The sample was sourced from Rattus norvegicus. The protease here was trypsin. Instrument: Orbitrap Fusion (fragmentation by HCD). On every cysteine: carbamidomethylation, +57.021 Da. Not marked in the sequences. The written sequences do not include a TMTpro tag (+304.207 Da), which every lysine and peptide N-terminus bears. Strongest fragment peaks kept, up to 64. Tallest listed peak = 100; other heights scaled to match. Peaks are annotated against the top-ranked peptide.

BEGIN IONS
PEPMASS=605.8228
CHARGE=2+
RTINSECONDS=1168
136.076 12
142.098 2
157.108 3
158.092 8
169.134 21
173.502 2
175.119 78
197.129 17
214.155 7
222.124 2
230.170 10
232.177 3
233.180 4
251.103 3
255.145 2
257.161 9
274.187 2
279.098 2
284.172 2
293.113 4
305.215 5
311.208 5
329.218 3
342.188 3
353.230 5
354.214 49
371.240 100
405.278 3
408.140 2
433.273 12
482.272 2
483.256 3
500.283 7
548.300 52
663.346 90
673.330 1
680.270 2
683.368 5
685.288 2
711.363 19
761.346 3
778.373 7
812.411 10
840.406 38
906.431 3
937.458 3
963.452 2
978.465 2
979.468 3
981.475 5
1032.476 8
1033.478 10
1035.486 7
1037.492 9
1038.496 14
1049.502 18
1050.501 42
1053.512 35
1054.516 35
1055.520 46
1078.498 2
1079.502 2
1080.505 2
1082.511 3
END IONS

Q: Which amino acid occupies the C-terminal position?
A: R, arginine.

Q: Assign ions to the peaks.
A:
y1 +R 175.12
y2 +V 274.19
y3 +P 371.24
y4 +E 500.28
y5 +Y 663.35
y6 +D 778.37
b1 +Q 433.27
b2 +D 548.30
b3 +Y 711.36
b4 +E 840.41
b5 +P 937.46
y1-H2O 157.11
y1-NH3 158.09
y2-NH3 257.16
y3-H2O 353.23
y3-NH3 354.21
y4-H2O 482.27
y4-NH3 483.26
y6-NH3 761.35
a1 405.28
a3 683.37
a4 812.41
internal PV-CO 169.13
internal PV 197.13
internal DY-CO 251.10
internal DY 279.10
internal YE 293.11
internal DYE 408.14
immonium Y 136.08
whole tag 305.22

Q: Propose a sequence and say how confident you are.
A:
- QDYEPVR: firm, 99%

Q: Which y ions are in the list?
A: y1, y2, y3, y4, y5 and y6.